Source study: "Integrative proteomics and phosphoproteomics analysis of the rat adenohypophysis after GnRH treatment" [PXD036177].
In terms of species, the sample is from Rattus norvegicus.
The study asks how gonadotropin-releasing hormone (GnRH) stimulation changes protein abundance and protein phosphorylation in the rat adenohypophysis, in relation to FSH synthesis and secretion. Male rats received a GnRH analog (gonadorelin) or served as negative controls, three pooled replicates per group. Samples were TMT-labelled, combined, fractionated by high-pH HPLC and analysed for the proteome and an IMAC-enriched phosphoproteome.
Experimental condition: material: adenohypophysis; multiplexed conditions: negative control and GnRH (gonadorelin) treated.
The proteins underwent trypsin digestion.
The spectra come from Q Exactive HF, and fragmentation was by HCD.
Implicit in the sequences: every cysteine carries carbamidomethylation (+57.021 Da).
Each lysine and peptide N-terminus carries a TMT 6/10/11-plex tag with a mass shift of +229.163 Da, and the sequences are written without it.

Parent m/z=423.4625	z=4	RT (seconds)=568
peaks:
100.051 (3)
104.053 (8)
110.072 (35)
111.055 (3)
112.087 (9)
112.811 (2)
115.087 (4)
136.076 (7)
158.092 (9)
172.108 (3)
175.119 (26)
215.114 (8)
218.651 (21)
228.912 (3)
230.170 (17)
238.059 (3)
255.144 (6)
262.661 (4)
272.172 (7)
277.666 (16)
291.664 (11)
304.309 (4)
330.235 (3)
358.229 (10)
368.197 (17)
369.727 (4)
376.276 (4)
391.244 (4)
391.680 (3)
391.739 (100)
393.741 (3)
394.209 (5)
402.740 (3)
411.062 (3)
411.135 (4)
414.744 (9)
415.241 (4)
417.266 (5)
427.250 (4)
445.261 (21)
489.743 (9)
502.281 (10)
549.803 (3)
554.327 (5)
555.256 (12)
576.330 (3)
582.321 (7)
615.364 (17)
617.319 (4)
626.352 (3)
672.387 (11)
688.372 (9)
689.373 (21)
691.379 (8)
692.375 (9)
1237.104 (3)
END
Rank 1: AGSHMQDYGSRPR, high
PTMs: only the fixed ones
Molecular formula: C67[13C]4H112N23[15N]O22S
Monoisotopic mass: 1689.8208 Da
Precursor mass error: +0.0 ppm
Bonds covered: 7 of 12
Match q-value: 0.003
Protein match: Huntingtin-associated protein 1 (Hap1, P54256)
Species: Rattus norvegicus
Observed mass: 1689.821 Da
Order not fixed by the main ion series: A1-G2, Q6-D7, Y8-R11
Explained peaks: [(104.053, "imm M"), (110.072, "imm H"), (112.087, "imm R-17"), (136.076, "imm Y"), (158.092, "y1-17"), (175.119, "y1"), (230.170, "whole tag"), (255.144, "y2-17"), (272.172, "y2"), (277.666, "y5-18^2"), (291.664, "b4^2"), (330.235, "a2"), (358.229, "b2"), (368.197, "y6^2"), (417.266, "a3"), (427.250, "b3-18"), (445.261, "b3"), (489.743, "y8^2"), (554.327, "a4"), (555.256, "y9^2"), (582.321, "b4")]